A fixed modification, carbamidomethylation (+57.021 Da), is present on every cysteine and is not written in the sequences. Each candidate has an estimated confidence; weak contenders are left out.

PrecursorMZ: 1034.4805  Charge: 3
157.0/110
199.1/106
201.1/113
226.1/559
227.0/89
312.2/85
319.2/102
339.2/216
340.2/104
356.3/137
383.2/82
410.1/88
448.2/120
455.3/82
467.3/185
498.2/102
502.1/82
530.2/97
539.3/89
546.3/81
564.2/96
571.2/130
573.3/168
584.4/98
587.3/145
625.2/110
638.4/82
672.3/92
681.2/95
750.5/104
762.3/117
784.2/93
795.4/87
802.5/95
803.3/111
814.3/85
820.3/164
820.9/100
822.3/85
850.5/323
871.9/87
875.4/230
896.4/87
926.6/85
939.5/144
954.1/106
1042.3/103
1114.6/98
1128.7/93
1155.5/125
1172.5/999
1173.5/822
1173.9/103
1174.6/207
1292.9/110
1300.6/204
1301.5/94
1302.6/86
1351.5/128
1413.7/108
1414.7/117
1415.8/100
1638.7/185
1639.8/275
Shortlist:
  EEM[Oxidation]NATGAQECLLPQLQPAELWQESGR	good, 90%
PTMs: oxidation on M3
Formula: C130H205N37O47S2
Calculated monoisotopic mass: 3100.4230 Da
Precursor error: -1.1 ppm
Cleavages seen: 9 of 26
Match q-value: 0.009
Source protein: Proline--tRNA ligase (proS, Q116D3)
Species: Trichodesmium erythraeum
Observed mass: 3100.420 Da
Residues whose order the peaks leave open: E1-A8, Q9-L13, P14-Q15, P18-E20, W22-Q23, S25-R27
Peak labels: y1-H2O (157.0), y3 (319.2), y4 (448.2), b4-H2O (502.1), b5-H2O (573.3), y6 (762.3), b8-NH3 (803.3), b8 (820.3), y7 (875.4), y10 (1172.5), y10 M+1 (1173.5), y11 (1300.6), y11 M+1 (1301.5), y12 (1413.7), y12 M+1 (1414.7), y14 (1638.7)

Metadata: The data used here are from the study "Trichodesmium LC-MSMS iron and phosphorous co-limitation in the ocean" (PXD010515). The sample comes from Trichodesmium erythraeum IMS101. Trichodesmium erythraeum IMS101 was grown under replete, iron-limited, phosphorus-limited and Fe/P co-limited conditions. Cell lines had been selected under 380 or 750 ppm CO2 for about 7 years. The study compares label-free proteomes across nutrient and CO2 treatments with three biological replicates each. Experimental condition: strain: IMS101. Proteolytic enzyme: trypsin. Instrument of acquisition: Orbitrap Fusion. Low-resolution MS/MS; allow 0.5 m/z on fragment masses.